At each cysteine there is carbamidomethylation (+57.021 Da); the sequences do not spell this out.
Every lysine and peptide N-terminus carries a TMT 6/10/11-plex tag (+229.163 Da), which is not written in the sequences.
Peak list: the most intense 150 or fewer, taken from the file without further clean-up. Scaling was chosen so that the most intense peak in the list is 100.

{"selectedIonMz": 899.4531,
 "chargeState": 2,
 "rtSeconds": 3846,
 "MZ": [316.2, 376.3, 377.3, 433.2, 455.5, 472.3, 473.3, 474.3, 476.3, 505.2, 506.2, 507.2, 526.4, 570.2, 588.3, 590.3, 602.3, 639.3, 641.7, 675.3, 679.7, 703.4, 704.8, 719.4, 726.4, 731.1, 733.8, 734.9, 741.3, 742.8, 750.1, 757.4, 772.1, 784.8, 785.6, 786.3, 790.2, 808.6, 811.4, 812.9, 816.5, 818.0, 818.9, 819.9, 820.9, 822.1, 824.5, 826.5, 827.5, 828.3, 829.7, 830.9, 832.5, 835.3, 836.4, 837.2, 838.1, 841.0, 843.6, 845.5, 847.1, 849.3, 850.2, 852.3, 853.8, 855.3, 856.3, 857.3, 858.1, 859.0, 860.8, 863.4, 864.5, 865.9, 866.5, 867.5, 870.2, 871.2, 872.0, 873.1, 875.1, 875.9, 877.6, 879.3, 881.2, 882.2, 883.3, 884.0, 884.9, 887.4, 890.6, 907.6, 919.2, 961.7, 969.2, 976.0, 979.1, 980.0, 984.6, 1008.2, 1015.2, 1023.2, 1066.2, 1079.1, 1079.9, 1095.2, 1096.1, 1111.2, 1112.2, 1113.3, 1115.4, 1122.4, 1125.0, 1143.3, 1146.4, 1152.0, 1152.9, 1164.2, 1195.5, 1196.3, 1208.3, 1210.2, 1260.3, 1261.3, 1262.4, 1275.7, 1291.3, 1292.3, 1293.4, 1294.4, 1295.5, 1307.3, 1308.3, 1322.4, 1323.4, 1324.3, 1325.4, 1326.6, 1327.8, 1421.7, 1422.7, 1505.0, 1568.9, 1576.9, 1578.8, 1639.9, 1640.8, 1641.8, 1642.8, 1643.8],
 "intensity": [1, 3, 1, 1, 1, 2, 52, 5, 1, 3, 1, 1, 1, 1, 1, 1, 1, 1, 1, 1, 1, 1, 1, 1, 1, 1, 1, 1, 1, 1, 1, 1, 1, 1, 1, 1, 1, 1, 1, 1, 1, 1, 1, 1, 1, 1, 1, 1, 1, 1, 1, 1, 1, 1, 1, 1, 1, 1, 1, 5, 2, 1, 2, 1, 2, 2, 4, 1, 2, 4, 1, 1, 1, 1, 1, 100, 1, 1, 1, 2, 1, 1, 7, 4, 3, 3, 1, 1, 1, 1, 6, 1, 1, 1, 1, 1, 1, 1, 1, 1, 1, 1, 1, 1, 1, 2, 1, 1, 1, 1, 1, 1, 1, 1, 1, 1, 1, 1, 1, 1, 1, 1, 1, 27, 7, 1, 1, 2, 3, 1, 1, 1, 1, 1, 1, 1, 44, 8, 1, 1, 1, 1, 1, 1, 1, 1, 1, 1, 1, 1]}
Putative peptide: M(ox)VNLSECMDPK - 99%
Elemental formula: C69[13C]8H130N16[15N]2O24S3; Explained intensity: 32%; Bond coverage: 4 of 10; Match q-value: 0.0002; Species: Homo sapiens; Neutral mass: 1796.892 Da
Marked peaks:
ion	m/z
y2+	473.3
b9+	1325.4
b9+ 13C	1326.6
precursor-H2O++	890.6
y2+ 13C	474.3
y5+	879.3
y6++	505.2
y1+	376.3

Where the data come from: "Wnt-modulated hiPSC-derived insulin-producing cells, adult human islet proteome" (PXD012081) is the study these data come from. The biological material was derived from Homo sapiens. Recorded for this sample: run type: fraction series; material: hiPSC-derived pancreatic endocrine cells and adult pancreatic islets (mixed in TMT pool); extract: basic pH reversed-phase peptide fraction. Proteolysis was carried out with trypsin. The instrument was Orbitrap Fusion, and the fragmentation method was CID. Fragments were measured at unit resolution, so match them within 0.5 m/z.